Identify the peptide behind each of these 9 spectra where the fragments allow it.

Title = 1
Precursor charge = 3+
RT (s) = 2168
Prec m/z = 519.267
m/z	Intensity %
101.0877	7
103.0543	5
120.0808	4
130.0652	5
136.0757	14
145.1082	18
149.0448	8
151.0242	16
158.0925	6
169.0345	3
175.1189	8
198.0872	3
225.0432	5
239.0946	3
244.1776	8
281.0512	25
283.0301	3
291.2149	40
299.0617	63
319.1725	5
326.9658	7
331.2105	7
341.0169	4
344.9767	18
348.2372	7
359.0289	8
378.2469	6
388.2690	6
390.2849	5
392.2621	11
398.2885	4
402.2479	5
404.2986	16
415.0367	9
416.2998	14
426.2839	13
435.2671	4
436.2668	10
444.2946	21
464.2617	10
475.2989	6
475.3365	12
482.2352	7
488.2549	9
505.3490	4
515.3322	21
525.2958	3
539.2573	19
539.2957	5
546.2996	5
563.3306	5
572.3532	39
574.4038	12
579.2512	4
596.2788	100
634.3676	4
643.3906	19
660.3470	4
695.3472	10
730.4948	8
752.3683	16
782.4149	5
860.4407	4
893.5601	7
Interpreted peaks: Y immonium 136.0757; tag ion 145.1082; y1-NH3 158.0925; y1 175.1189; b1 244.1776; y3 319.1725; b2 331.2105; a3 416.2998; b3-H2O 426.2839; b3 444.2946; y4 482.2352; b4 515.3322; y5 539.2573; b5 572.3532; y6-NH3 579.2512; y6 596.2788; b6 643.3906; y7 695.3472; y8 752.3683; b8 860.4407
Possible peptides: {"[iTRAQ4plex]-VSLAGAC[Carbamidomethyl]GVGGYGSR selected as M+1": "very strong"}
Bond coverage: 13 of 14 | Precursor neutral mass: 1554.779 Da (M+1 peak)

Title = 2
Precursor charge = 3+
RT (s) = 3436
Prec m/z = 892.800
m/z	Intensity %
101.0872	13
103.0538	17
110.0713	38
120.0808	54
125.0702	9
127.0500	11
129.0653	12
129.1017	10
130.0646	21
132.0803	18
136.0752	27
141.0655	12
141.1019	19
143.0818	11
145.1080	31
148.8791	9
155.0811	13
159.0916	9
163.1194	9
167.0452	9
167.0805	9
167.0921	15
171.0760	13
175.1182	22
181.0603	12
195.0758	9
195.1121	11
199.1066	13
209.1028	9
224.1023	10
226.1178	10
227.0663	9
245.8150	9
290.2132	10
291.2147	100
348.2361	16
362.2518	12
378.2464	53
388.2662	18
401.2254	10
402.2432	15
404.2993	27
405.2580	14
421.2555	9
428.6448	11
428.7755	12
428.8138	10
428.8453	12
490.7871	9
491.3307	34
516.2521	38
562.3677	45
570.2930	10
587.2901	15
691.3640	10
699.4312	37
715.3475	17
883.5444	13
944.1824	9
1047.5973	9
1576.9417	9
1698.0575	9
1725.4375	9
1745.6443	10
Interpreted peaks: H immonium 110.0713; F immonium 120.0808; tag ion 145.1080; int HA 209.1028; y1 291.2147; y2 378.2464; b2 401.2254; int VALH 421.2555; y3 491.3307; b3 516.2521; y4 562.3677; b4 587.2901; y5 699.4312; b5 715.3475; y7 883.5444
Possible peptides: {"[iTRAQ4plex]-QQN[Deamidated]AQGGFSSTQDTVVALHALSK[iTRAQ4plex]": "strong"}
Bond coverage: 10 of 22 | Precursor neutral mass: 2675.378 Da

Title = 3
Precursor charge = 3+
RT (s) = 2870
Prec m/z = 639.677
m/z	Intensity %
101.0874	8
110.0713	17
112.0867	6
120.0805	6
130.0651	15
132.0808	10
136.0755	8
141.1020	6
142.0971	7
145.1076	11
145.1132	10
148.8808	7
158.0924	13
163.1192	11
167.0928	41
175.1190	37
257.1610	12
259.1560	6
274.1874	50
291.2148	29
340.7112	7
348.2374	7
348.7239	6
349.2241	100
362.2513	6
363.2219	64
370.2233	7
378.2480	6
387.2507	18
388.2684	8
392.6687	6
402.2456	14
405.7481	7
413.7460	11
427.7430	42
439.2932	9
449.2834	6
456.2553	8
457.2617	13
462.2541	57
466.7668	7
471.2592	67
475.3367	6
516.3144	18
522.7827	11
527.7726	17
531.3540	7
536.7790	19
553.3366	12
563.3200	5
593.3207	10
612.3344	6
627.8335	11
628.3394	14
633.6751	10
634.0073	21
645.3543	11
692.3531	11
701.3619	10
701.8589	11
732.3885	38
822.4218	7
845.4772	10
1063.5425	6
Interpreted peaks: H immonium 110.0713; R-NH3 immonium 112.0867; y1-NH3 158.0924; y1 175.1190; y2-NH3 257.1610; b1 259.1560; y2 274.1874; b3++ 363.2219; b4++ 427.7430; b5-H2O++ 462.2541; b5++ 471.2592; y4 516.3144; b6-H2O++ 527.7726; b2 531.3540; b6++ 536.7790; b7++ 593.3207; b8-H2O++ 627.8335; y5-NH3 628.3394; parent-H2O+++ 633.6751; parent-NH3+++ 634.0073; y5 645.3543; b9-H2O++ 692.3531; b9++ 701.3619; b9++ 13C 701.8589; y6 732.3885; b11++ 822.4218; y7 845.4772; y9 1063.5425
Possible peptides: {"[iTRAQ4plex]-NK[iTRAQ4plex]H[Carbamidomethyl]ESMISELEVR": "moderate"}
Precursor neutral mass: 1916.009 Da

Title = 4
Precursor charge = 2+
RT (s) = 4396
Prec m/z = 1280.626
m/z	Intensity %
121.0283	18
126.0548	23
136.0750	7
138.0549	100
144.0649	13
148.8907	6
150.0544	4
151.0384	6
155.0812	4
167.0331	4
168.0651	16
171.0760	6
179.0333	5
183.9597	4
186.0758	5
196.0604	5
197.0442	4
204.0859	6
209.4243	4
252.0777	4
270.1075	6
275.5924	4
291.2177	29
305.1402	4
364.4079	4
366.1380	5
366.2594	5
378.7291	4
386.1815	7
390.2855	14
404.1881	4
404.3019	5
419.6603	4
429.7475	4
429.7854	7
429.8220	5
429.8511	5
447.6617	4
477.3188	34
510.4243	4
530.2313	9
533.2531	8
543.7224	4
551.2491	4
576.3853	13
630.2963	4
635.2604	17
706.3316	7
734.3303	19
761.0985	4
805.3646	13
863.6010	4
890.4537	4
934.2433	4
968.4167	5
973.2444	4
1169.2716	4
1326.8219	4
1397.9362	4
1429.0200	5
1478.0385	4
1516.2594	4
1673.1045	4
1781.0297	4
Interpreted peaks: Y immonium 136.0750; int PGD 270.1075; y1 291.2177; b3-H2O 386.1815; y2 390.2855; b3 404.1881; y3 477.3188; y4 576.3853; b5 635.2604; a6 706.3316; b6 734.3303; b7 805.3646; b8 968.4167
Possible peptides: {"[iTRAQ4plex]-DGSC[Propionamide]GVAYVVQEPGDYEVSVK[iTRAQ4plex]": "weak"}
Precursor neutral mass: 2559.237 Da

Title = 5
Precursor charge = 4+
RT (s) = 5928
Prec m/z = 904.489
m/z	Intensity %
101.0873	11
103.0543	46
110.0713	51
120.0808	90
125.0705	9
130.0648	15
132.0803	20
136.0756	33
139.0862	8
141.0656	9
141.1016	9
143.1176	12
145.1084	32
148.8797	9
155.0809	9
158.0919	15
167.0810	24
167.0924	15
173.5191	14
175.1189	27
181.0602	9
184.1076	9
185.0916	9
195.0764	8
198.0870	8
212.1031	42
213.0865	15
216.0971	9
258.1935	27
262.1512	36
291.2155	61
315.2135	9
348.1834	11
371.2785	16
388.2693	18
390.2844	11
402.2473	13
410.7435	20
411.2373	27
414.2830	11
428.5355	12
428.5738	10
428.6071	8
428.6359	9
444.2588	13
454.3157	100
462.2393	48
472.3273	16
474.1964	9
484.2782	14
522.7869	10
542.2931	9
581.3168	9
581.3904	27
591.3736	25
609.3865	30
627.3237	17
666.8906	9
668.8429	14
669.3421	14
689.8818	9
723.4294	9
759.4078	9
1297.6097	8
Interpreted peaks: H immonium 110.0713; F immonium 120.0808; tag ion 145.1084; y1-NH3 158.0919; int SP-H2O 167.0810; y1 175.1189; int PN-CO 184.1076; int SP 185.0916; int NT-H2O 198.0870; int PN 212.1031; int NT 216.0971; b1 258.1935; y2 262.1512; b2 371.2785; b6++ 410.7435; b3-H2O 454.3157; b3 472.3273; int PNFN[Deamidated] 474.1964; b7++ 484.2782; a4 581.3904; b4-H2O 591.3736; b4 609.3865; b10++ 627.3237; b11-H2O++ 668.8429; b11-H2O++ 13C 669.3421
Possible peptides: {"[iTRAQ4plex]-IITHPNFN[Deamidated]GNTLDNDIM[Oxidation]LIK[iTRAQ4plex]LSSPATLNSR": "very weak", "[iTRAQ4plex]-IITHPNFNGNTLDNDIM[Oxidation]LIK[iTRAQ4plex]LSSPATLN[Deamidated]SR": "very weak", "[iTRAQ4plex]-IITHPNFN[Deamidated]GNTLDNDIMLIK[iTRAQ4plex]LSSP[Oxidation]ATLNSR": "very weak", "[iTRAQ4plex]-IITHPNFNGNTLDNDIM[Oxidation]LIK[iTRAQ4plex]LSSPATLNSR selected as M+1": "very weak"}
Precursor neutral mass: 3613.927 Da

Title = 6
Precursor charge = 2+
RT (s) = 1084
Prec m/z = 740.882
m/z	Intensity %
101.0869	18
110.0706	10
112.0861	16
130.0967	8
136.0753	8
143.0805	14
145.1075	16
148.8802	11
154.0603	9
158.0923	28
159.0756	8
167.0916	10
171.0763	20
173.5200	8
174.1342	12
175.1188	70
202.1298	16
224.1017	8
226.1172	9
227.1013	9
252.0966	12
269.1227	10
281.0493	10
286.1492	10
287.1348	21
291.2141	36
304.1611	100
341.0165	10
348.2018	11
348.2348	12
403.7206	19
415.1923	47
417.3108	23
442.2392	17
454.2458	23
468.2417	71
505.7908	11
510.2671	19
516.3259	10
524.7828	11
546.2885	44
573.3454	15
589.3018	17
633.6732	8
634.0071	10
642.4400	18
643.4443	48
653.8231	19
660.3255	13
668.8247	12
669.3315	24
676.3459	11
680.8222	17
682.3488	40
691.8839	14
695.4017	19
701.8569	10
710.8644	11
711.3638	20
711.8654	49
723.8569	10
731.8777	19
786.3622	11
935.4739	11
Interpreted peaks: R-NH3 immonium 112.0861; Y immonium 136.0753; y1-NH3 158.0923; y1 175.1188; y2-H2O 286.1492; y2-NH3 287.1348; y2 304.1611; b4++ 403.7206; y3-H2O 415.1923; b1 417.3108; b5++ 468.2417; b6++ 524.7828; y4 546.2885; b7++ 589.3018; b8++ 653.8231; b3 695.4017; parent-H2O++ 731.8777; y6 786.3622; b5 935.4739
Possible peptides: {"[iTRAQ4plex]-K[iTRAQ4plex]YDE[Dehydrated]ELEER": "moderate", "[iTRAQ4plex]-K[iTRAQ4plex]YDEE[Dehydrated]LEER": "very weak"}
Precursor neutral mass: 1479.749 Da

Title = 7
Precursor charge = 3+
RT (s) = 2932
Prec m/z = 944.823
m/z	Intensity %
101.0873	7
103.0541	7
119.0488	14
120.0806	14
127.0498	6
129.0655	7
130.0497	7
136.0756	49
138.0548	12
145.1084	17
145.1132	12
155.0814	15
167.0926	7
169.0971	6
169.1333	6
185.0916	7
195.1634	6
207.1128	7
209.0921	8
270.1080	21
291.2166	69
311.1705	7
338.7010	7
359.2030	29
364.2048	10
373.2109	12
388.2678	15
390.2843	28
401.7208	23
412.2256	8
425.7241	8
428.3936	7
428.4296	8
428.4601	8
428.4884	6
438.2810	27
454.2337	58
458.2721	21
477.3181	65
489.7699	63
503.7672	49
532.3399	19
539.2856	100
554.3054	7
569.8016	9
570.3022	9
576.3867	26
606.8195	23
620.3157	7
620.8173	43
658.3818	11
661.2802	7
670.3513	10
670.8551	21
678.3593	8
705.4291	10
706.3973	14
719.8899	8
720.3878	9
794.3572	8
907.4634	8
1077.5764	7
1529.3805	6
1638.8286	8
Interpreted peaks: Y immonium 136.0756; tag ion 145.1084; int PG 155.0814; int PGD 270.1080; y1 291.2166; b4++ 338.7010; y2 390.2843; b5++ 425.7241; b6++ 454.2337; y3 477.3181; b7++ 503.7672; b2 532.3399; b8++ 539.2856; y4 576.3867; b9++ 620.8173; b4-H2O 658.3818; b10++ 670.3513; y5 705.4291; b11++ 719.8899; b11++ 13C 720.3878; b6 907.4634; b8 1077.5764
Possible peptides: {"[iTRAQ4plex]-K[iTRAQ4plex]DGSC[Propionamide]GVAYVVQEPGDYEVSVK[iTRAQ4plex]": "strong"}
Bond coverage: 14 of 21 | Precursor neutral mass: 2831.447 Da

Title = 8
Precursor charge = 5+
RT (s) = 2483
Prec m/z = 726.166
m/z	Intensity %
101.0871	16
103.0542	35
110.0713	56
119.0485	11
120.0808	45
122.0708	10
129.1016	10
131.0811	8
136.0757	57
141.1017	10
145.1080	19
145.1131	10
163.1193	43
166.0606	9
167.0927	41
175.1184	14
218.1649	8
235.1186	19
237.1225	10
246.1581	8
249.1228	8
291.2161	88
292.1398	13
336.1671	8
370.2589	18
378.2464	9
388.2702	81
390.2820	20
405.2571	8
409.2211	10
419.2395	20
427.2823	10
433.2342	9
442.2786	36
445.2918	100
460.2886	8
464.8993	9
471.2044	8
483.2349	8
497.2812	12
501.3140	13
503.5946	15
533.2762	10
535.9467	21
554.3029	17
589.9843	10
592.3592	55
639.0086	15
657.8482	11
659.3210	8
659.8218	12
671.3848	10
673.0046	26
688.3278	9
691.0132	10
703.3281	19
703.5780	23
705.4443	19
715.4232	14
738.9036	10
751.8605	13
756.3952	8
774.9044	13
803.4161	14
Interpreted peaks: H immonium 110.0713; F immonium 120.0808; Y immonium 136.0757; tag ion 145.1080; a1 218.1649; b1 246.1581; y1 291.2161; y2-H2O 370.2589; y2 388.2702; y3-H2O 427.2823; b7++ 433.2342; b3-H2O 442.2786; y3 445.2918; b3 460.2886; b9++ 533.2762; y4 592.3592; b11++ 659.3210; b11++ 13C 659.8218; b6 671.3848; y5 705.4443; b13++ 751.8605
Possible peptides: {"[iTRAQ4plex]-TLTPGGH[Carbamidomethyl]AEHDGQPYC[Carbamidomethyl]HK[iTRAQ4plex]PC[Carbamidomethyl]YGILFGPK[iTRAQ4plex]": "very weak"}
Precursor neutral mass: 3625.794 Da

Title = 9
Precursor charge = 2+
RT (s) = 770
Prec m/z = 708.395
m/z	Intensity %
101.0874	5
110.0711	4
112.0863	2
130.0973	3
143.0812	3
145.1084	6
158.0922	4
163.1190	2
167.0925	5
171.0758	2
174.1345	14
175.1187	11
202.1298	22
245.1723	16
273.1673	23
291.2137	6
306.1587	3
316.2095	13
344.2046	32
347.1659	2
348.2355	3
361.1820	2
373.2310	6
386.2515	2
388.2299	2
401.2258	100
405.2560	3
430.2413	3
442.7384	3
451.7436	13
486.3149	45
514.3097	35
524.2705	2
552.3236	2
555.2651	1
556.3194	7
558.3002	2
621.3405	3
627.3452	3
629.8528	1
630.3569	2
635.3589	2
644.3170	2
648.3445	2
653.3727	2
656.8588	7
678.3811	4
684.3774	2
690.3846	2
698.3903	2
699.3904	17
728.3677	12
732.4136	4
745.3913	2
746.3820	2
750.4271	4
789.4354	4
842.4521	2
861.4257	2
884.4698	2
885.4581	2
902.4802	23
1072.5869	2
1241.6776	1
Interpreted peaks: R-NH3 immonium 112.0863; int AA 143.0812; tag ion 145.1084; y1-NH3 158.0922; int P[Oxidation]G 171.0758; a1 174.1345; y1 175.1187; b1 202.1298; a2 245.1723; b2 273.1673; a3 316.2095; b3 344.2046; y3 347.1659; a4 373.2310; int P[Oxidation]K[iTRAQ4plex] 386.2515; b4 401.2258; y7-H2O++ 442.7384; y7++ 451.7436; a5 486.3149; b5 514.3097; int P[Oxidation]GP[Oxidation]K[iTRAQ4plex] 556.3194; int P[Oxidation]K[iTRAQ4plex]GD 558.3002; b11++ 621.3405; b7 684.3774; parent-H2O++ 699.3904; int P[Oxidation]GP[Oxidation]K[iTRAQ4plex]GD 728.3677; y5 732.4136; y6 789.4354; y7-H2O 884.4698; y7-NH3 885.4581; y7 902.4802; y9 1072.5869; b11 1241.6776
Possible peptides: {"[iTRAQ4plex]-GAAGLP[Oxidation]GP[Oxidation]K[iTRAQ4plex]GDR": "moderate"}
Precursor neutral mass: 1414.775 Da

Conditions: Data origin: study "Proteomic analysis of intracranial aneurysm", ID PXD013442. Organism of origin: Homo sapiens. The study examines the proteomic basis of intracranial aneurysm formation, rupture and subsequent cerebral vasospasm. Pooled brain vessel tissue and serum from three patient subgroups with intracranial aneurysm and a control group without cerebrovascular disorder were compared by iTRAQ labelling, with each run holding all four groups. Conditions of this sample: material: brain vessel tissue; groups in itraq mix: control and three intracranial aneurysm subgroups (pooled). Proteins were subjected to digestion with trypsin. The mass spectrometer used was LTQ Orbitrap, with HCD as the fragmentation method.